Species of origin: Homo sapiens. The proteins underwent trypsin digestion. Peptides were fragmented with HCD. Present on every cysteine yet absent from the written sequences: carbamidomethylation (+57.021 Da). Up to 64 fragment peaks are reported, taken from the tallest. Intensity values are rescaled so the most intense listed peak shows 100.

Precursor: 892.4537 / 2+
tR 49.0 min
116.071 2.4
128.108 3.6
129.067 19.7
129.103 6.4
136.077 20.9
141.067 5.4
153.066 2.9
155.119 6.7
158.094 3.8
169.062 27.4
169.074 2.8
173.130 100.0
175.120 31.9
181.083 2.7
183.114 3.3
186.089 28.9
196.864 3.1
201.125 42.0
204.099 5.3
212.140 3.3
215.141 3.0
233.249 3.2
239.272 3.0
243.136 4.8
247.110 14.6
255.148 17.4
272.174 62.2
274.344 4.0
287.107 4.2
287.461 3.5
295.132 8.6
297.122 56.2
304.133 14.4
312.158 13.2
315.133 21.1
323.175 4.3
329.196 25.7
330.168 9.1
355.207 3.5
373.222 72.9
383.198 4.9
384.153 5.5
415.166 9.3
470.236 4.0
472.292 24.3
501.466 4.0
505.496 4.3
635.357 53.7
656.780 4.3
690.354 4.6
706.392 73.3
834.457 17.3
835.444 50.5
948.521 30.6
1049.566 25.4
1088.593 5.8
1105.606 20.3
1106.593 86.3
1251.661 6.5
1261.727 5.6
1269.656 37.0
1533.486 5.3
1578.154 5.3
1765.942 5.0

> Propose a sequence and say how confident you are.
SIEGQYGTLQ[Deamidated]AYVTPR
Probability correct: 99%

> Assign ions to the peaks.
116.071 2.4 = none
128.108 3.6 = none
129.067 19.7 = none
129.103 6.4 = none
136.077 20.9 = immonium Y
141.067 5.4 = none
153.066 2.9 = none
155.119 6.7 = none
158.094 3.8 = y1-NH3
169.062 27.4 = none
169.074 2.8 = none
173.130 100.0 = a2
175.120 31.9 = y1
181.083 2.7 = none
183.114 3.3 = b2-H2O
186.089 28.9 = internal GQ
196.864 3.1 = none
201.125 42.0 = b2
204.099 5.3 = none
212.140 3.3 = none
215.141 3.0 = internal TL
233.249 3.2 = none
239.272 3.0 = none
243.136 4.8 = internal IE
247.110 14.6 = none
255.148 17.4 = y2-NH3
272.174 62.2 = y2
274.344 4.0 = none
287.107 4.2 = none
287.461 3.5 = none
295.132 8.6 = none
297.122 56.2 = internal EGQ-H2O
304.133 14.4 = none
312.158 13.2 = b3-H2O
315.133 21.1 = internal EGQ
323.175 4.3 = none
329.196 25.7 = none
330.168 9.1 = b3
355.207 3.5 = y3-H2O
373.222 72.9 = y3
383.198 4.9 = none
384.153 5.5 = none
415.166 9.3 = none
470.236 4.0 = none
472.292 24.3 = y4
501.466 4.0 = none
505.496 4.3 = none
635.357 53.7 = y5
656.780 4.3 = none
690.354 4.6 = y12-H2O 2+
706.392 73.3 = y6
834.457 17.3 = none
835.444 50.5 = y7
948.521 30.6 = y8
1049.566 25.4 = y9
1088.593 5.8 = none
1105.606 20.3 = none
1106.593 86.3 = y10
1251.661 6.5 = none
1261.727 5.6 = none
1269.656 37.0 = y11
1533.486 5.3 = none
1578.154 5.3 = none
1765.942 5.0 = none

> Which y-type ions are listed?
y1, y2, y3, y4, y5, y6, y7, y8, y9, y10 and y11.